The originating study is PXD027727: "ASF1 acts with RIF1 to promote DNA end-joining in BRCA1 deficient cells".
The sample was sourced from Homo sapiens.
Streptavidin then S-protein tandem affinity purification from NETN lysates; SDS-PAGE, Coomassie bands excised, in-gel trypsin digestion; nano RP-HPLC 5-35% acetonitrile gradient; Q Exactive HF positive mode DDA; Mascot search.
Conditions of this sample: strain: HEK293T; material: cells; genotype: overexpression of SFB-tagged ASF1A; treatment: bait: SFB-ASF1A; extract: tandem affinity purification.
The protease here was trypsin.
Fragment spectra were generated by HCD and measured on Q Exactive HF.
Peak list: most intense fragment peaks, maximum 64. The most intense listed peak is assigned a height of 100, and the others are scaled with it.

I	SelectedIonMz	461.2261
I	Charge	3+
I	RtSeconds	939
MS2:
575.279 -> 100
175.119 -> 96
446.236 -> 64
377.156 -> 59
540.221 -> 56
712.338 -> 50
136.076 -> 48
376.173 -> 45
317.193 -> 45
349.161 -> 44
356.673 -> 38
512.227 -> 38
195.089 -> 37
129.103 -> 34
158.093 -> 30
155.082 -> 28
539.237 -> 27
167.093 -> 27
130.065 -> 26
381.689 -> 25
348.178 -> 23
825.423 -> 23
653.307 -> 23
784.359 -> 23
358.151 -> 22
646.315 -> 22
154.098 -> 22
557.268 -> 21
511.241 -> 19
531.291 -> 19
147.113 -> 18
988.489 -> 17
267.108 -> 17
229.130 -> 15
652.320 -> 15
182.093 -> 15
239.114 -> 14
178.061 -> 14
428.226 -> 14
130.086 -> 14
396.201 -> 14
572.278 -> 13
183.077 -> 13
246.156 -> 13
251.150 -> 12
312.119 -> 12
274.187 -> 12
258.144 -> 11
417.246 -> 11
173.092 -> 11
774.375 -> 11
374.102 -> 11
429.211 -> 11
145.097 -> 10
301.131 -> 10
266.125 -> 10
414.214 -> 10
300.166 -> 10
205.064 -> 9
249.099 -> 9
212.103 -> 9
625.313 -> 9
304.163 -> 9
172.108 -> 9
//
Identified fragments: 175.119 -> y1 +R; 246.156 -> y2 +A; 317.193 -> y3 +A; 446.236 -> y4 +E; 575.279 -> y5 +E; 712.338 -> y6 +H; 356.673 -> y6²⁺; 825.423 -> y7 +L; 988.489 -> y8 +Y; 158.093 -> y1-NH3; 300.166 -> y3-NH3; 428.226 -> y4-H2O; 429.211 -> y4-NH3; 557.268 -> y5-H2O; 182.093 -> b2-H2O; 183.077 -> b2-NH3; 239.114 -> b3-H2O; 376.173 -> b4-H2O; 377.156 -> b4-NH3; 539.237 -> b5-H2O; 540.221 -> b5-NH3; 652.320 -> b6-H2O; 653.307 -> b6-NH3; 172.108 -> a2; 229.130 -> a3; 167.093 -> internal GH-CO; 195.089 -> internal GH; 249.099 -> internal HE-H2O; 251.150 -> internal LH; 266.125 -> internal AGH; 267.108 -> internal HE; 301.131 -> internal HY; 358.151 -> internal GHY; 414.214 -> internal HYL; 136.076 -> imm Y
Top hit: QAGHYLHEEAAR (confident)
Molecular formula: C59H88N20O19; Calculated monoisotopic mass: 1380.6535 Da; Mass error: +2.2 ppm; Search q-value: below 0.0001; From protein: Calcineurin-binding protein cabin-1 (CABIN1, Q9Y6J0); Organism: Homo sapiens; Residues whose order the peaks leave open: Q1-H4